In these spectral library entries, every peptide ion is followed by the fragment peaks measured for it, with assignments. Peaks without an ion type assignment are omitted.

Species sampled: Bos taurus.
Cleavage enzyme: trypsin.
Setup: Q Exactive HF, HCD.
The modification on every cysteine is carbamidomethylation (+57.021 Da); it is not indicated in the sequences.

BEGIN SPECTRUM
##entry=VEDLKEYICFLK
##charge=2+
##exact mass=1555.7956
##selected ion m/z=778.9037
120.081;28 "Imm-F"
129.102;42 "y1-H2O"
147.113;31 "y1"
201.123;50 "a2"
229.119;38 "b2"
242.187;15 "y2-H2O"
245.076;12 "internal ED"
260.197;26 "y2"
344.145;100 "b3"
407.264;18 "y3"
550.791;18 "y8(2+)"
567.296;38 "y4"
607.336;13 "y9(2+)"
664.843;13 "y10(2+)"
680.382;17 "y5"
714.364;16 "b6"
729.370;14 "y11(2+)"
877.432;12 "b7"
954.467;19 "y7-H2O"
972.483;76 "y7"
990.508;17 "b8"
1100.578;57 "y8"
1150.545;13 "b9"
1213.660;13 "y9"
1328.683;29 "y10"
END SPECTRUM
Confidence: very strong, 99%

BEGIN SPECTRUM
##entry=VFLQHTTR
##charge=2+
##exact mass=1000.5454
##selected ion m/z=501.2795
110.071;100 "Imm-H"
120.081;34 "Imm-F"
175.119;22 "y1"
219.149;24 "a2"
247.146;18 "b2"
514.272;32 "y4"
642.329;26 "y5"
755.416;31 "y6"
END SPECTRUM
Confidence: very strong, 99%

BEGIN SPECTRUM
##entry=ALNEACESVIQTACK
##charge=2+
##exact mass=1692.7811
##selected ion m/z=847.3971
129.102;28 "y1-H2O"
147.113;23 "y1"
157.134;53 "a2"
185.128;41 "b2"
216.099;18 "internal NE-CO"
226.082;23 "internal NE-H2O"
228.136;20 "internal LN"
244.093;57 "internal NE"
299.172;45 "b3"
307.143;48 "y2"
315.129;40 "internal NEA"
378.180;24 "y3"
411.188;16 "b4-NH3"
428.211;32 "b4"
479.227;56 "y4"
589.278;18 "y5-H2O"
590.259;23 "y5-NH3"
607.284;56 "y5"
720.367;62 "y6"
819.438;37 "y7"
906.468;56 "y8"
1035.514;55 "y9"
1195.541;100 "y10"
1266.577;86 "y11"
1395.629;19 "y12"
1509.657;16 "y13"
END SPECTRUM
Confidence: very strong, 99%

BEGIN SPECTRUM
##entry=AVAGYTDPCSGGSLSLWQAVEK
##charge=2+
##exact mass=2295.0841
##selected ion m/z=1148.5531
136.076;19 "Imm-Y"
143.117;12 "a2"
159.091;13 "Imm-W"
171.112;28 "b2"
221.094;12 "internal GY"
242.152;13 "b3"
258.092;13 "internal PC"
276.155;17 "y2"
292.129;15 "internal AGY"
299.172;22 "b4"
375.223;13 "y3"
446.262;29 "y4"
574.319;22 "y5"
660.297;11 "b7-H2O"
678.311;15 "b7"
760.397;42 "y6"
809.890;33 "y15(2+)"
873.479;12 "y7"
960.524;24 "y8"
1217.656;15 "y11"
1274.679;25 "y12"
1344.681;10 "y13-NH3"
1361.711;25 "y13"
1521.739;16 "y14"
1618.789;100 "y15"
1733.824;18 "y16"
1834.874;15 "y17"
END SPECTRUM
Confidence: very strong, 99%